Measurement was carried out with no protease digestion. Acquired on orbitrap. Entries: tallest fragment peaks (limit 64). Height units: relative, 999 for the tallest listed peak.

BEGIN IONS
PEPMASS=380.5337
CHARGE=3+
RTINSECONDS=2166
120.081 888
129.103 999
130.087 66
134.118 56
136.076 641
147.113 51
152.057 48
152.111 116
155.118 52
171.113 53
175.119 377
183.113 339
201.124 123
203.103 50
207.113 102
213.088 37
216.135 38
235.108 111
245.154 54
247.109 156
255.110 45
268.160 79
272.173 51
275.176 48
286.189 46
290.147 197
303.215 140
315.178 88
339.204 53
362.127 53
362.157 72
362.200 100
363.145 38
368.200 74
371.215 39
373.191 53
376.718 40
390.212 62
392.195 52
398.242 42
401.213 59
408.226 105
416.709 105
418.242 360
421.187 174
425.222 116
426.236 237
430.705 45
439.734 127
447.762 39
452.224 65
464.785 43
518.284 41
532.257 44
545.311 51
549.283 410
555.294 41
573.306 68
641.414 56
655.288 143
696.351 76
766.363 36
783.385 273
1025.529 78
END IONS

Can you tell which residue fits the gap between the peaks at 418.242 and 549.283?
They sit 131.041 apart, and that matches methionine (M) (residue mass 131.040).

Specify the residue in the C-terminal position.
Lysine, i.e. K.

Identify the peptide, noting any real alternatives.
EVKSFMDRK
Confidence: very high

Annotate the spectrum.
120.081 is imm. F | 129.103 is y1-H2O | 130.087 is y1-NH3 | 147.113 is y1 | 152.111 is y2++ | 201.124 is a2 | 286.189 is y2-NH3 | 303.215 is y2 | 339.204 is b3-H2O | 392.195 is y6++ | 401.213 is y3-NH3 | 418.242 is y3 | 426.236 is b4-H2O | 532.257 is y4-NH3 | 549.283 is y4 | 573.306 is b5-H2O | 696.351 is y5 | 766.363 is y6-NH3 | 783.385 is y6

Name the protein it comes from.
Caldesmon (CALD1, Q05682), residues 477 to 485.